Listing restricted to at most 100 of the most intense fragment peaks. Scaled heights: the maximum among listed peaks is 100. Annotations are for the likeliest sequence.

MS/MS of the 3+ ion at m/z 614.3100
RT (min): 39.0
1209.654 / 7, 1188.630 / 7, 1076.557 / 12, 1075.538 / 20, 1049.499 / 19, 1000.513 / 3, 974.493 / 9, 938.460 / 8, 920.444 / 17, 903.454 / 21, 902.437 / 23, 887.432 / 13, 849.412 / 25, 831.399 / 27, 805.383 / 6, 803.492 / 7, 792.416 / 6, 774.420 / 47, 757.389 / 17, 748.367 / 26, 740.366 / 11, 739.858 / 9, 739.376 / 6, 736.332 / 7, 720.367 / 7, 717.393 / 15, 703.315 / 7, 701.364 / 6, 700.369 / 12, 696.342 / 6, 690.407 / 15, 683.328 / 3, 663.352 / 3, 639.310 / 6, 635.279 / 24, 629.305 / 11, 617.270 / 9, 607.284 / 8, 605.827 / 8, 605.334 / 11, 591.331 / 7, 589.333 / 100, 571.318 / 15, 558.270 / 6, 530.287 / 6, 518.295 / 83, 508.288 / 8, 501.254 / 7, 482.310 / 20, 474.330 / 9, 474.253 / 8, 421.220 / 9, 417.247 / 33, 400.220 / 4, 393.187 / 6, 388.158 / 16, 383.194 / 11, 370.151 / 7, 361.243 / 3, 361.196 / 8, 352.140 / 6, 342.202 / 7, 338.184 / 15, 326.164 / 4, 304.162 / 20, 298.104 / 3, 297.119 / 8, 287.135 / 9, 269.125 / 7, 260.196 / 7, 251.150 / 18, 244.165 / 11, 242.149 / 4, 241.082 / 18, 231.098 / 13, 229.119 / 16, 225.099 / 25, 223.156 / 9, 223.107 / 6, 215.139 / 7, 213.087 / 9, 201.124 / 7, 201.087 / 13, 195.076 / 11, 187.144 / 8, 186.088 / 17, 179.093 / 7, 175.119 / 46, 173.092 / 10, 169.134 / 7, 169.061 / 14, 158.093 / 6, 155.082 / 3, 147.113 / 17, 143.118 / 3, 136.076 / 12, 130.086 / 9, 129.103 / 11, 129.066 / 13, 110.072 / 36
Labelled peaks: 110.07 = imm(H) | 155.08 = int TA-H2O | 158.09 = y1-NH3 | 173.09 = int TA | 175.12 = y1 | 186.09 = int GQ | 187.14 = int LT-CO | 201.09 = int AE | 201.12 = int LS | 215.14 = int LT | 223.16 = int HL-CO | 225.10 = int SH | 231.10 = a2 | 241.08 = b2-H2O | 251.15 = int HL | 287.14 = y2-NH3 | 298.10 = b3-H2O | 304.16 = y2 | 338.18 = int LSH | 400.22 = y3-NH3 | 417.25 = y3 | 518.30 = y4 | 571.32 = y5-H2O | 589.33 = y5 | 635.28 = b6-H2O | 663.35 = y12 2+ | 700.37 = y6-NH3 | 717.39 = y6 | 748.37 = b7-H2O | 757.39 = y7-NH3 | 774.42 = y7 | 849.41 = b8-H2O | 903.45 = y8 | 920.44 = b9-H2O | 938.46 = b9 | 974.49 = y9 | 1049.50 = b10-H2O | 1075.54 = y10 | 1188.63 = y11
Best hit: EEGLSHLTAEGQATLER, probability 0.90
PTMs: none | Chemical formula: C76H125N23O30 | Calculated mass: 1839.8963 Da | Share of listed intensity explained: 59% | Observed mass: 1839.908 Da | Order not shown by the fragments: E1-S5

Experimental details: The origin of the sample is Homo sapiens. How were the ions fragmented? By HCD.